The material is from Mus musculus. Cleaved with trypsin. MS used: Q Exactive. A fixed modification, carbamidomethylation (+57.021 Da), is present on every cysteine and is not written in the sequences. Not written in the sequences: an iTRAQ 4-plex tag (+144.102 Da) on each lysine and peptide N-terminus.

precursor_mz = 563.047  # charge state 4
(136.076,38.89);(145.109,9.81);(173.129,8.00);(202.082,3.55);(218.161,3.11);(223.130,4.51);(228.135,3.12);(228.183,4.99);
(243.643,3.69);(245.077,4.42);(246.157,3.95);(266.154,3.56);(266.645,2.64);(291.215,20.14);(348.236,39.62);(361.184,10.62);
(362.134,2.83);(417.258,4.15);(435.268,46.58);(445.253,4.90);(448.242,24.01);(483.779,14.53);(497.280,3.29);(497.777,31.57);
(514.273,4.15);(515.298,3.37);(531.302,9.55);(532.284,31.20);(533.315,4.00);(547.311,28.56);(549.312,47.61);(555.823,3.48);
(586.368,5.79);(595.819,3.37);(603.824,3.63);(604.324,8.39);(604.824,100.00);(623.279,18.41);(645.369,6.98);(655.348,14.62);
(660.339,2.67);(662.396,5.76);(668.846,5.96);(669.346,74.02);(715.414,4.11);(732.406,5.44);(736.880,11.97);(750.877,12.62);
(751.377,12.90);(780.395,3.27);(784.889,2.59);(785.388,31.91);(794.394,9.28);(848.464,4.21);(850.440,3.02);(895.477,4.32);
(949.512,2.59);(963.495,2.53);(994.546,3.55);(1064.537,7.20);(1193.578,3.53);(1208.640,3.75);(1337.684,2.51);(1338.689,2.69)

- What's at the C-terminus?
  K = lysine.

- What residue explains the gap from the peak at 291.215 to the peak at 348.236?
  The gap equals 57.021 and corresponds to glycine (G), which has a residue mass of 57.021.

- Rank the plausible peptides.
  TDFDKVVDEYSLNSGK
Certainty: very strong, 99%
Other candidates: nothing close

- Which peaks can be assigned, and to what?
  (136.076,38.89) [immonium Y];(145.109,9.81) [tag ion];(173.129,8.00) [?];(202.082,3.55) [int(NS)];(218.161,3.11) [a1];(223.130,4.51) [?];(228.135,3.12) [int(LN)];(228.183,4.99) [?];
(243.643,3.69) [?];(245.077,4.42) [int(DE)];(246.157,3.95) [b1];(266.154,3.56) [y4-H2O^2];(266.645,2.64) [y4-NH3^2];(291.215,20.14) [y1];(348.236,39.62) [y2];(361.184,10.62) [b2];
(362.134,2.83) [?];(417.258,4.15) [y3-H2O];(435.268,46.58) [y3];(445.253,4.90) [?];(448.242,24.01) [b5^2];(483.779,14.53) [?];(497.280,3.29) [?];(497.777,31.57) [b6^2];
(514.273,4.15) [?];(515.298,3.37) [?];(531.302,9.55) [y4-H2O];(532.284,31.20) [y4-NH3];(533.315,4.00) [?];(547.311,28.56) [b7^2];(549.312,47.61) [y4];(555.823,3.48) [?];
(586.368,5.79) [int(DKVV)];(595.819,3.37) [b8-H2O^2];(603.824,3.63) [?];(604.324,8.39) [?];(604.824,100.00) [b8^2];(623.279,18.41) [b4];(645.369,6.98) [y5-NH3];(655.348,14.62) [?];
(660.339,2.67) [b9-H2O^2];(662.396,5.76) [y5];(668.846,5.96) [y11-H2O^2];(669.346,74.02) [b9^2];(715.414,4.11) [?];(732.406,5.44) [y6-NH3];(736.880,11.97) [?];(750.877,12.62) [b10^2];
(751.377,12.90) [b10^2 iso1];(780.395,3.27) [?];(784.889,2.59) [?];(785.388,31.91) [b11-H2O^2];(794.394,9.28) [b11^2];(848.464,4.21) [?];(850.440,3.02) [?];(895.477,4.32) [b5];
(949.512,2.59) [?];(963.495,2.53) [?];(994.546,3.55) [b6];(1064.537,7.20) [?];(1193.578,3.53) [?];(1208.640,3.75) [b8];(1337.684,2.51) [b9];(1338.689,2.69) [b9 iso1]

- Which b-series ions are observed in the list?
  b1, b2, b4, b5, b6, b7, b8, b9, b10 and b11.

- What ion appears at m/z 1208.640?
  The peak at m/z 1208.640 belongs to b8, i.e. the first 8 residues (TDFDKVVD), charge 1+.

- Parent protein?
  Hexokinase-1 (Hk1, P17710), residues 779 to 794.

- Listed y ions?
  y1, y2, y3, y4 and y5.